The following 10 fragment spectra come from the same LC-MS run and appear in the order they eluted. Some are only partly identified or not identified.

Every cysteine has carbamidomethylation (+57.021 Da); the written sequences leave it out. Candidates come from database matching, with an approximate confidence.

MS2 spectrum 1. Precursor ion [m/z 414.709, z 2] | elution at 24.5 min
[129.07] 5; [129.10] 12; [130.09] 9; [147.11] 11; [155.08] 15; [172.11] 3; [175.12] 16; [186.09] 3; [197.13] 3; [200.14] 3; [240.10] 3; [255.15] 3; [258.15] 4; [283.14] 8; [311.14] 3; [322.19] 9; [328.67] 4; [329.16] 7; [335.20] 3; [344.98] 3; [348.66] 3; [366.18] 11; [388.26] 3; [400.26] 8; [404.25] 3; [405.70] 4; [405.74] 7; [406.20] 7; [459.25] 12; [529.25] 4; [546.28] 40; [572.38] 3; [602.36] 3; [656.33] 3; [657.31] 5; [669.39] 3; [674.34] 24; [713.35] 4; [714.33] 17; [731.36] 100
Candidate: PNASHFR
Match confidence: moderate
Precursor neutral mass: 827.403 Da
Peak labels: y_1 175.12, int. NA 186.09, a_3 255.15, b_3 283.14, y_2 322.19, y_6^2+ 366.18, prec-H2O^2+ 405.70, prec-NH3^2+ 406.20, y_3 459.25, y_4-NH3 529.25, y_4 546.28, y_6-H2O 713.35, y_6-NH3 714.33, y_6 731.36

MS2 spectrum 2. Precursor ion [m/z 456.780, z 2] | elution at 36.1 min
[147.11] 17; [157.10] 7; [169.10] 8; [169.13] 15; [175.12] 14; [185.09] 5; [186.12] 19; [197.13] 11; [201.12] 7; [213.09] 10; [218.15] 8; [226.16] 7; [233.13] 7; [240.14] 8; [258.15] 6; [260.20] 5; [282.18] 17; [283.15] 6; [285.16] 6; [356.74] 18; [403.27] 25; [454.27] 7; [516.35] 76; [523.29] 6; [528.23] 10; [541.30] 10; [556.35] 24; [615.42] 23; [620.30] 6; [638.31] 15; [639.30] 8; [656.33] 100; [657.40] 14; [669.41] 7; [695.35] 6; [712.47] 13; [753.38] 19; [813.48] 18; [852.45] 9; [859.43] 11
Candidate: VGVTPVNVK
Match confidence: high
PTMs: none
Molecular formula: C41H73N11O12
Calculated mass: 911.5440 Da
Share of listed intensity explained: 15%
Backbone bonds with an ion: 6 of 8
From protein: DUS-like FMN-binding domain-containing protein (CHLRE_15g636896v5, A0A2K3CWI9)
Organism: Chlamydomonas reinhardtii
Precursor neutral mass: 911.545 Da
Residues the ladder does not order: V6-V8
Peak labels: y_1 147.11, b_2 157.10, b_5 454.27, y_5 556.35, y_6 657.40, y_8 813.48

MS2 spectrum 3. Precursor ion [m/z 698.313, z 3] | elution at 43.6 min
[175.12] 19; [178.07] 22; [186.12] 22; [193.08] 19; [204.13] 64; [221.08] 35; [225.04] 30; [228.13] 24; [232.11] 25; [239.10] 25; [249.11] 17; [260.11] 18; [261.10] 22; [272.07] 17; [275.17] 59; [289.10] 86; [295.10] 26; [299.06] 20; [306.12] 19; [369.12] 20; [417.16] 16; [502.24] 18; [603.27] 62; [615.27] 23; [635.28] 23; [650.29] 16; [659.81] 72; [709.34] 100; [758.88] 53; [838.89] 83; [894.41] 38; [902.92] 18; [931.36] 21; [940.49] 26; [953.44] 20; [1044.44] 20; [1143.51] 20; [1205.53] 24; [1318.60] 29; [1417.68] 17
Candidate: AGCQCVVLSDRPDGGMDAGK
Match confidence: very high
PTMs: only the fixed ones
Molecular formula: C82H137N27O31S3
Calculated mass: 2091.9136 Da
Share of listed intensity explained: 66%
Backbone bonds with an ion: 10 of 19
From protein: glutamate synthase (ferredoxin) (CHLRE_12g514050v5, A0A2K3D3L7)
Organism: Chlamydomonas reinhardtii
Precursor neutral mass: 2091.917 Da
Residues the ladder does not order: A1-C3, S9-D10, R11-D13, G14-D17, G19-K20
Peak labels: y_2-H2O 186.12, y_2 204.13, int. CV-CO 232.11, int. CV 260.11, a_3 261.10, y_3 275.17, b_3 289.10, b_4 417.16, y_10^2+ 502.24, y_12^2+ 603.27, y_7 635.28, y_13^2+ 659.81, y_14^2+ 709.34, y_15^2+ 758.88, y_16^2+ 838.89, y_17-NH3^2+ 894.41, y_17^2+ 902.92, y_12 1205.53, y_13 1318.60, y_14 1417.68

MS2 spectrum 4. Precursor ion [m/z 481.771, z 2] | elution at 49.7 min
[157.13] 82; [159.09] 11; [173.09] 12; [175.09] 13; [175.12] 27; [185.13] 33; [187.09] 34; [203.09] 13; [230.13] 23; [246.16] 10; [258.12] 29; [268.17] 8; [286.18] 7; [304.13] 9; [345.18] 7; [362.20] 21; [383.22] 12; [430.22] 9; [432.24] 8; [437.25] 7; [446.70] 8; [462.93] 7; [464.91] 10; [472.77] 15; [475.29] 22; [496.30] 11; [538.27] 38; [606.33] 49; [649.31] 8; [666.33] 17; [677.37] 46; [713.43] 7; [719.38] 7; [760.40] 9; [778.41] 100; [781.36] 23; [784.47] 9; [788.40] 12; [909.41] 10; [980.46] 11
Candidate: ALTAMLNTK
Match confidence: very high
PTMs: none
Molecular formula: C41H75N11O13S
Calculated mass: 961.5267 Da
Share of listed intensity explained: 57%
Backbone bonds with an ion: 5 of 8
Precursor neutral mass: 961.527 Da
Residues the ladder does not order: A1-L2, N7-K9
Peak labels: a_2 157.13, int. TA 173.09, int. AM-CO 175.09, b_2 185.13, int. AM 203.09, b_3-H2O 268.17, b_3 286.18, int. TAM 304.13, y_3-NH3 345.18, y_3 362.20, y_8-H2O^2+ 437.25, prec-H2O^2+ 472.77, y_4 475.29, y_5 606.33, y_6 677.37, y_7-H2O 760.40, y_7 778.41
Probably mixed in: AWMAAQDQPHER, charge 3, m/z 480.55; its peaks: y_1 175.12, b_2 258.12, y_4 538.27, y_5 666.33, y_6 781.36, y_7 909.41, y_8 980.46

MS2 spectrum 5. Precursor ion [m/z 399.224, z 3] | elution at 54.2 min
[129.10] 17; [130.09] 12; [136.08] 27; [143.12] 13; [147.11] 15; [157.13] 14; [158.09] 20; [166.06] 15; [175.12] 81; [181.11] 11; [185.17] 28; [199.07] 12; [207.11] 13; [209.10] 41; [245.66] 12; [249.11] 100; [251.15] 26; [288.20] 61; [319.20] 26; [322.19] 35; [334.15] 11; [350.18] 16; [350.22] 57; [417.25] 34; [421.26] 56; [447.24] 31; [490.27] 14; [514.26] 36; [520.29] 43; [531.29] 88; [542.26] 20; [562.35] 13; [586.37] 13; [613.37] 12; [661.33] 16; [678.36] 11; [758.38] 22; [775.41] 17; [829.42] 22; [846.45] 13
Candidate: VIHAPFNELR
Match confidence: very high
PTMs: none
Molecular formula: C55H86N16O14
Calculated mass: 1194.6509 Da
Share of listed intensity explained: 60%
Backbone bonds with an ion: 7 of 9
From protein: STAS domain-containing protein (CHLRE_09g401293v5, A0A2K3DF23)
Organism: Chlamydomonas reinhardtii
Precursor neutral mass: 1194.650 Da
Residues the ladder does not order: V1-H3
Peak labels: y_1-NH3 158.09, y_1 175.12, int. HA-CO 181.11, a_2 185.17, int. HA 209.10, int. IH 251.15, y_2 288.20, int. IHA 322.19, b_3 350.22, y_3 417.25, b_4 421.26, y_4-NH3 514.26, y_4 531.29, y_5-NH3 661.33, y_5 678.36, y_6-NH3 758.38, y_6 775.41, y_7-NH3 829.42, y_7 846.45

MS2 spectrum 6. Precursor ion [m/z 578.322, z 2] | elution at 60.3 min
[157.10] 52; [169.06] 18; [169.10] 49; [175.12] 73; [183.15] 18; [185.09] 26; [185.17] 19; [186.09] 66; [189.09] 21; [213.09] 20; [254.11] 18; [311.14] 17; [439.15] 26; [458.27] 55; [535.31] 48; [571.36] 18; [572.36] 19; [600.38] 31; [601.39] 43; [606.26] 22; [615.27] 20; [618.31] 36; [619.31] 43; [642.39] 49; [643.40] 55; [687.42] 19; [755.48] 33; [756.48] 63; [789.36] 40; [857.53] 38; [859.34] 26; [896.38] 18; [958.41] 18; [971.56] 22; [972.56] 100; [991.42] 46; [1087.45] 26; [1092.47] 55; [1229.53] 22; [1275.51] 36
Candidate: SPDTIAIPSVR
Match confidence: very high
PTMs: none
Molecular formula: C50H86N14O17
Calculated mass: 1154.6295 Da
Share of listed intensity explained: 23%
Backbone bonds with an ion: 6 of 10
From protein: Uncharacterized protein (CHLRE_08g379200v5, A8IZ88)
Organism: Chlamydomonas reinhardtii
Precursor neutral mass: 1154.629 Da
Residues the ladder does not order: S1-P2, D3-T4, P8-V10
Peak labels: a_2 157.10, y_1 175.12, b_2 185.09, y_4 458.27, y_5 571.36, y_6 642.39, y_7 755.48, y_9 971.56

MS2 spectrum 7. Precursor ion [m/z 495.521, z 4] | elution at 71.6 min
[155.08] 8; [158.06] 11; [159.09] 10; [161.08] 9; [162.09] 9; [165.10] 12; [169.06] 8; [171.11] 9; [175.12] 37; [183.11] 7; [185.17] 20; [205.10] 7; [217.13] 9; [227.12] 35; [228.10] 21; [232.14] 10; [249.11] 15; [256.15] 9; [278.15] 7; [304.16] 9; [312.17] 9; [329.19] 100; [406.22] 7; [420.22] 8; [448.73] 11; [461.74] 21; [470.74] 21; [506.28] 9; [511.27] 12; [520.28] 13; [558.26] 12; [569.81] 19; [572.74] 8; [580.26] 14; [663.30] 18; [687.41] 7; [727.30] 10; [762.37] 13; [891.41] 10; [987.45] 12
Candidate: GLPWYRVHTVVINDPGR
Match confidence: high
PTMs: none
Molecular formula: C91H139N27O23
Calculated mass: 1978.0537 Da
Share of listed intensity explained: 33%
Backbone bonds with an ion: 5 of 16
From protein: Photosystem II CP47 reaction center protein (psbB, P37255)
Organism: Chlamydomonas reinhardtii
Precursor neutral mass: 1978.055 Da
Residues the ladder does not order: G1-L2, P3-I12, N13-D14
Peak labels: immonium W 159.09, y_3^2+ 165.10, b_2 171.11, y_1 175.12, y_2 232.14, y_3-NH3 312.17, y_3 329.19, y_5 558.26

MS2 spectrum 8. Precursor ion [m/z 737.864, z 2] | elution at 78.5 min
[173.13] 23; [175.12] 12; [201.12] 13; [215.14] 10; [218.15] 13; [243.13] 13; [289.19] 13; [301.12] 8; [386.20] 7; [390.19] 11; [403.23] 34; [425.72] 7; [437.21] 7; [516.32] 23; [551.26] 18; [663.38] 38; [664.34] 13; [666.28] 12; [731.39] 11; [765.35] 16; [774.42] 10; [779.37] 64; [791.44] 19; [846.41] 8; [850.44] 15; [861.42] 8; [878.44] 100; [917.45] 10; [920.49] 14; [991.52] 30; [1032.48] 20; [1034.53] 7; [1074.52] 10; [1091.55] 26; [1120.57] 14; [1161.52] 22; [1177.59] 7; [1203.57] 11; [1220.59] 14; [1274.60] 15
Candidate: SIIEDADWEQLR
Match confidence: very high
PTMs: none
Molecular formula: C64H99N17O23
Calculated mass: 1473.7100 Da
Share of listed intensity explained: 18%
Backbone bonds with an ion: 7 of 11
From protein: CR008 protein (CHLRE_03g169900v5, Q84X79)
Organism: Chlamydomonas reinhardtii
Precursor neutral mass: 1473.713 Da
Residues the ladder does not order: S1-I2, W8-L11
Peak labels: a_2 173.13, y_1 175.12, b_2 201.12, y_5 731.39, y_6 846.41, y_7 917.45, y_8 1032.48, y_9 1161.52, y_10 1274.60
Probably mixed in: LGEHNIDVLEGNEQFINAAK, charge 3, m/z 737.71; its peaks: y_2 218.15, y_3 289.19, y_4 403.23, b_4 437.21, y_5 516.32, b_5 551.26, y_6 663.38, b_6 664.34, b_7 779.37, y_7 791.44, b_8 878.44, y_8 920.49, b_9 991.52, y_9 1034.53, y_10 1091.55, b_10 1120.57, b_11 1177.59, y_11 1220.59

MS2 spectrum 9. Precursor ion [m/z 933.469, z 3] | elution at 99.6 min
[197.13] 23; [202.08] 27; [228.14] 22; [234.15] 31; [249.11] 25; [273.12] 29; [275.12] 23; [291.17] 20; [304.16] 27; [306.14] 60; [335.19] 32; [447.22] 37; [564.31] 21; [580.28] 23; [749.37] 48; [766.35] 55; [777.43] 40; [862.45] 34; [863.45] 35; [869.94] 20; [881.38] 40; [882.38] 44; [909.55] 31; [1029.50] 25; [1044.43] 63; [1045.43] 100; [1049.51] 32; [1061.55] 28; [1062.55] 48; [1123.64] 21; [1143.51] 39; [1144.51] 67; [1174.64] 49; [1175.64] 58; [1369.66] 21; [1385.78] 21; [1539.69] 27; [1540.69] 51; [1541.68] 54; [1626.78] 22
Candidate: SK(ac)VYDWFEERLEIQAIADDITSK
Match confidence: low
Also possible: (ac)-SKVYDWFEERLEIQAIADDITSK (very low)
The fragments leave the site open.
From protein: Cytochrome b6 (petB, Q00471)
Organism: Chlamydomonas reinhardtii
Precursor neutral mass: 2797.385 Da
Peak labels (top candidate): y_2 234.15, y_3 335.19, y_7 749.37, y_8 862.45, y_8 M+1 863.45, y_10 1061.55, y_11 1174.64, y_11 M+1 1175.64

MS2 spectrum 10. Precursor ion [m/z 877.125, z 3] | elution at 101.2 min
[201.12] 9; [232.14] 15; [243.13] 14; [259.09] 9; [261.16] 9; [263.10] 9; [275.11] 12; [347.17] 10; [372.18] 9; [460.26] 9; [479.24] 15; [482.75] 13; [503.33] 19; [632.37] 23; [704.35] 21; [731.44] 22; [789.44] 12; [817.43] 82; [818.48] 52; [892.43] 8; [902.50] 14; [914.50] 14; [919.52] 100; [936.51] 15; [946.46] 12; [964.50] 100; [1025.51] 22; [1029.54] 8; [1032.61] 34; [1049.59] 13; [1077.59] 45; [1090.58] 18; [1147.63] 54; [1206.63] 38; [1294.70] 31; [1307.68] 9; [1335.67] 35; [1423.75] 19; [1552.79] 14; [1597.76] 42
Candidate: (pyro)-QPGGRPGALFLEEFDITSVESLKR
Match confidence: very high
PTMs: cyclisation to pyroglutamate on the N-terminus
Molecular formula: C118H185N31O37
Calculated mass: 2628.3548 Da
Share of listed intensity explained: 88%
Backbone bonds with an ion: 14 of 23
From protein: NAD(P)-binding domain-containing protein (CHLRE_06g274650v5, A0A2K3DNJ3)
Organism: Chlamydomonas reinhardtii
Precursor neutral mass: 2628.353 Da
Residues the ladder does not order: Q1-R5, P6-A8, S21-R24
Peak labels: int. SL 201.12, int. LE 243.13, int. EE 259.09, int. LF 261.16, int. FD 263.10, int. LEE 372.18, y_8^2+ 460.26, b_5 479.24, b_10^2+ 482.75, y_4 503.33, y_5 632.37, b_8 704.35, y_6 731.44, a_9 789.44, b_9 817.43, y_7 818.48, y_8-NH3 902.50, y_8 919.52, a_10 936.51, b_10 964.50, y_9 1032.61, a_11 1049.59, b_11 1077.59, y_10 1147.63, b_12 1206.63, y_11 1294.70, a_13 1307.68, b_13 1335.67, y_12 1423.75, y_13 1552.79, b_15 1597.76

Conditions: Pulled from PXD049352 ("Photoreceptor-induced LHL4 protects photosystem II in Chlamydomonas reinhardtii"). organism=Chlamydomonas reinhardtii. Mildly lysed cells crosslinked with DMTMM, thylakoids purified and separated by BN-PAGE; LHL4 bands excised, re-crosslinked, in-gel digested; 180 min LC gradient, Orbitrap Exploris 480, stepped HCD, charge 3-8. Enzymatic digestion was performed using trypsin. Analysis was carried out on Orbitrap Exploris 480.